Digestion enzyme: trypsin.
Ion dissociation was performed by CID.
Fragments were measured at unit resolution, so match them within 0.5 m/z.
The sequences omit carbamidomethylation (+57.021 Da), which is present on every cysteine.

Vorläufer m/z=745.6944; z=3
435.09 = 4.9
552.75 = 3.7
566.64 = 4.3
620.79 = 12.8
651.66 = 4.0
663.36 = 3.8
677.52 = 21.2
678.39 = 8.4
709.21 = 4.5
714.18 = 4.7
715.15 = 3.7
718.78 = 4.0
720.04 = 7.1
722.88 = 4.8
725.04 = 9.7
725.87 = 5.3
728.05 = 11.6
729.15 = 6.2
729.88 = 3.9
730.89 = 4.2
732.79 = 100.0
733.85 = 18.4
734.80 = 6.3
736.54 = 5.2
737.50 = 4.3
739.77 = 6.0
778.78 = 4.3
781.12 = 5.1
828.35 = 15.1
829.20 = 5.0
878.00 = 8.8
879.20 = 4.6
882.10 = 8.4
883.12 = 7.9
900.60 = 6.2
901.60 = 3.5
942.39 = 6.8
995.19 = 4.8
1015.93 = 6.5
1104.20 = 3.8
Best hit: GFFEVTHDVAHLTCADFLR [99%]
Modified residues: only the fixed ones | Elemental formula: C101H147N27O29S | Mass error: +1.6 ppm | Share of listed intensity explained: 33% | Cleavages seen: 11 of 18 | Precursor neutral mass: 2234.061 Da
Assignments: 435.09 y3 | 781.12 y6 | 882.10 y7 | 995.19 y8 | 566.64 y9(2+) | 651.66 y11(2+) | 709.21 y12(2+) | 828.35 y14(2+) | 878.00 y15(2+) | 942.39 y16(2+) | 1015.93 y17(2+) | 620.79 b11(2+) | 728.05 b13(2+) | 677.52 b12(2+) or y17(3+)